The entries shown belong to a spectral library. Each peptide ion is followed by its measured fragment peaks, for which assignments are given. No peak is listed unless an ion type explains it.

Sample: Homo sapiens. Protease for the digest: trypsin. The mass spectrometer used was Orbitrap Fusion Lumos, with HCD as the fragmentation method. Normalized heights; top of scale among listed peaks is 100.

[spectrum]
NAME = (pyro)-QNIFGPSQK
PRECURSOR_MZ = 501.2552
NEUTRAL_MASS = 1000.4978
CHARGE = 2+
peak_mz | Int. [%] | Annotation
120.080 | 34 | Imm-F
127.086 | 3 | int GP-CO
129.102 | 6 | y1-H2O
130.086 | 3 | y1-NH3
147.112 | 8 | y1
155.081 | 4 | int GP
198.087 | 2 | a2
205.097 | 2 | int FG
209.056 | 2 | b2-NH3
216.097 | 2 | int SQ
224.102 | 2 | int GPS-H2O
226.082 | 13 | b2
230.131 | 2 | y4^2
242.113 | 2 | int GPS
257.161 | 4 | y2-H2O
258.144 | 7 | y2-NH3
275.171 | 8 | y2
311.171 | 55 | a3
313.150 | 3 | int PSQ
332.176 | 4 | y6^2
339.166 | 37 | b3
362.203 | 6 | y3
370.171 | 7 | int GPSQ
436.736 | 2 | y8-H2O^2
441.245 | 3 | y4-H2O
458.239 | 1 | a4
459.255 | 25 | y4
486.235 | 5 | b4
498.266 | 6 | y5-H2O
499.252 | 4 | y5-NH3
516.277 | 100 | y5
543.257 | 2 | b5
645.334 | 2 | y6-H2O
663.345 | 48 | y6
872.468 | 2 | y8-H2O
How sure: confident

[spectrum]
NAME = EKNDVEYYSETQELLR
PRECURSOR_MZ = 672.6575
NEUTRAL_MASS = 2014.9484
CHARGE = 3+
peak_mz | Int. [%] | Annotation
136.075 | 100 | Imm-Y
175.119 | 33 | y1
288.203 | 16 | y2
401.287 | 17 | y3
530.330 | 27 | y4
558.290 | 12 | a5
568.273 | 19 | b5-H2O
586.284 | 13 | b5
658.388 | 43 | y5
715.331 | 21 | b6
759.435 | 63 | y6
860.378 | 16 | b7-H2O
878.388 | 24 | b7
888.478 | 41 | y7
957.498 | 13 | y8-H2O
975.510 | 88 | y8
1138.573 | 21 | y9
How sure: confident

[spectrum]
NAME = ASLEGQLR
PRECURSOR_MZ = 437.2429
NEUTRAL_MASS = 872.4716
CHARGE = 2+
peak_mz | Int. [%] | Annotation
131.081 | 11 | a2
141.066 | 2 | b2-H2O
158.092 | 3 | y1-NH3
159.076 | 15 | b2
173.128 | 20 | int SL-CO
175.118 | 21 | y1
183.112 | 2 | int SL-H2O
186.087 | 2 | int GQ
201.123 | 8 | int SL
215.139 | 11 | int LE-CO
243.133 | 9 | int LE
254.149 | 15 | b3-H2O
271.176 | 3 | y2-NH3
272.159 | 2 | b3
288.202 | 5 | y2
297.119 | 2 | int EGQ-H2O
315.129 | 2 | int EGQ
330.164 | 2 | int SLE
358.208 | 3 | y6^2
416.261 | 3 | y3
428.212 | 1 | int LEGQ
428.729 | 8 | p-NH3^2
456.256 | 3 | y4-NH3
473.282 | 75 | y4
584.315 | 9 | y5-H2O
585.303 | 1 | y5-NH3
602.325 | 100 | y5
715.409 | 43 | y6
784.428 | 4 | y7-H2O
802.441 | 11 | y7
How sure: confident

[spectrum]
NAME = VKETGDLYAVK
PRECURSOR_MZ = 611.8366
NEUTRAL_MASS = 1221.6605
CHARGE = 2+
peak_mz | Int. [%] | Annotation
129.102 | 96 | y1-H2O
130.086 | 12 | y1-NH3
136.075 | 8 | Imm-Y
147.112 | 23 | y1
228.170 | 24 | b2
246.181 | 6 | y2
286.139 | 7 | int GDL
357.213 | 14 | b3
387.185 | 5 | int TGDL
480.280 | 5 | y4
553.792 | 4 | y10-NH3^2
562.303 | 40 | y10^2
593.363 | 6 | y5
765.414 | 10 | y7
866.460 | 35 | y8
959.482 | 7 | b9-H2O
977.493 | 26 | b9
995.503 | 100 | y9
How sure: confident

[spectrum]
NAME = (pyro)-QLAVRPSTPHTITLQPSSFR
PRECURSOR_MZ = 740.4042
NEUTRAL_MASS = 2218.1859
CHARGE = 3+
peak_mz | Int. [%] | Annotation
110.071 | 3 | Imm-H
120.080 | 4 | Imm-F
175.118 | 6 | y1
187.144 | 4 | int TI-CO
207.124 | 7 | int PH-CO
215.139 | 4 | int TI
235.119 | 6 | int PH
242.150 | 3 | int LQ
367.233 | 3 | a4
395.229 | 3 | b4
409.218 | 2 | y3
409.729 | 5 | b8-H2O^2
496.251 | 4 | y4
535.790 | 47 | b10^2
551.330 | 8 | b5
576.278 | 5 | y5-NH3
577.309 | 45 | b11-H2O^2
586.314 | 63 | b11^2
593.304 | 81 | y5
633.851 | 23 | b12-H2O^2
642.856 | 14 | b12^2
683.368 | 5 | y12-H2O^2
684.375 | 46 | b13-H2O^2
692.372 | 4 | y12^2
693.380 | 21 | b13^2
703.351 | 3 | y6-H2O
704.338 | 6 | y6-NH3
721.363 | 39 | y6
734.399 | 100 | p-H2O^3
749.923 | 10 | b14^2
804.947 | 8 | b15-H2O^2
808.468 | 7 | a8
813.952 | 22 | b15^2
818.451 | 12 | b8-H2O
834.447 | 36 | y7
836.462 | 59 | b8
904.478 | 3 | y16-NH3^2
918.470 | 4 | y8-NH3
933.513 | 2 | b9
935.494 | 84 | y8
1048.578 | 49 | y9
1070.574 | 13 | b10
1131.615 | 4 | y10-H2O
1149.626 | 43 | y10
1171.621 | 2 | b11
1286.686 | 6 | y11
How sure: confident